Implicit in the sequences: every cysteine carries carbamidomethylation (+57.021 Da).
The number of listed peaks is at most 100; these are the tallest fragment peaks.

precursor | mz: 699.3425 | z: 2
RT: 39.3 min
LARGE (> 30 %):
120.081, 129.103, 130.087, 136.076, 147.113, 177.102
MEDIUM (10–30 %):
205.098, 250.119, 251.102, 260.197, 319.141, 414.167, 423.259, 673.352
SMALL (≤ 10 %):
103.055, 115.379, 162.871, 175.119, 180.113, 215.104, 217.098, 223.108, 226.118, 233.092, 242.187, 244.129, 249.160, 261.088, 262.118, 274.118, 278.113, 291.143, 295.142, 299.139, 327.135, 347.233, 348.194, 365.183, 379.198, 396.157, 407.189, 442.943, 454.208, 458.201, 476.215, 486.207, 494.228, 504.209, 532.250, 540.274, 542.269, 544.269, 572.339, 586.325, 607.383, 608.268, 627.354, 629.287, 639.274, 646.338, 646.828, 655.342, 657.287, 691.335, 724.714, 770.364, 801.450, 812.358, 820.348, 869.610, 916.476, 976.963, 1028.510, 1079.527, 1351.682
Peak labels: y1 (147.113), y2 (260.197), y3 (423.259), y4 (586.325), y5 (673.352), y6 (801.450), y7 (916.476), y8 (1079.527), y8²⁺ (540.274), b2 (205.098), b3 (319.141), b7 (812.358), y1-H2O (129.103), y1-NH3 (130.087), y2-H2O (242.187), y5-H2O (655.342), a2 (177.102), a3 (291.143), internal SY-CO (223.108), internal SY-H2O (233.092), internal DK (244.129), internal NY-CO (250.119), internal SY (251.102), internal FN (262.118), internal NY (278.113), internal YY-CO (299.139), internal YY (327.135), internal KSY (379.198), internal SYY-H2O (396.157), internal YDK (407.189), internal SYY (414.167), internal YDKS (494.228), F immonium (120.081), Y immonium (136.076)
Rank 1: GFNYDKSYYIK (very high, 99%)
Backbone bonds with an ion: 9 of 10 | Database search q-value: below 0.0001

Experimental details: Sample conditions: material: cell pellet. Protease used: trypsin. These spectra were measured on Q Exactive.